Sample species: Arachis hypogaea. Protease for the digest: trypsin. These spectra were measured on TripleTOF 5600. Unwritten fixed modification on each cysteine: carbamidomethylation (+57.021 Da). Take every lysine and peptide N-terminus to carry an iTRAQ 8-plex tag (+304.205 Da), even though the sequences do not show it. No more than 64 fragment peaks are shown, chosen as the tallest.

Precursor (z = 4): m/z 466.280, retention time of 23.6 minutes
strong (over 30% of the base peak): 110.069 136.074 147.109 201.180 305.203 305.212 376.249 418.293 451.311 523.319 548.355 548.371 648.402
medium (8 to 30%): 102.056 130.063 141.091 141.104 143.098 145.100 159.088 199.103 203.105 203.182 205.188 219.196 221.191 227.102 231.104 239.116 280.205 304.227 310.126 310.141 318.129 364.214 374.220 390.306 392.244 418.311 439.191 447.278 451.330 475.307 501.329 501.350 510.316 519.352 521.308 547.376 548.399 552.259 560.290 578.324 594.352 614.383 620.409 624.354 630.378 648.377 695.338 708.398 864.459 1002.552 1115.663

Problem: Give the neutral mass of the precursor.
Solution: 1861.091 Da, calculated as (m/z − 1.00728) × 4.

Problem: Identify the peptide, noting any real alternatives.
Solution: LTEVLTDTHPK (secure)

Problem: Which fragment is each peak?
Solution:
mz,ion
102.06,imm. E
110.07,imm. H
305.21,tag ion
318.13,internal TDT
390.31,a1
418.29,b1
451.31,y1
501.33,b2-H2O
519.35,b2
548.37,y2
630.38,b3-H2O
648.38,b3
1002.55,y6

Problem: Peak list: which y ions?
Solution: y1, y2 and y6.

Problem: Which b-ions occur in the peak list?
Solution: b1, b2 and b3.

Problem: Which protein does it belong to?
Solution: TOG domain-containing protein (Ahy_A06g027591, A0A445CP60), residues 1537 to 1547 (other genes whose proteins hold it: 1).

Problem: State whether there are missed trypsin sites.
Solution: No missed cleavages.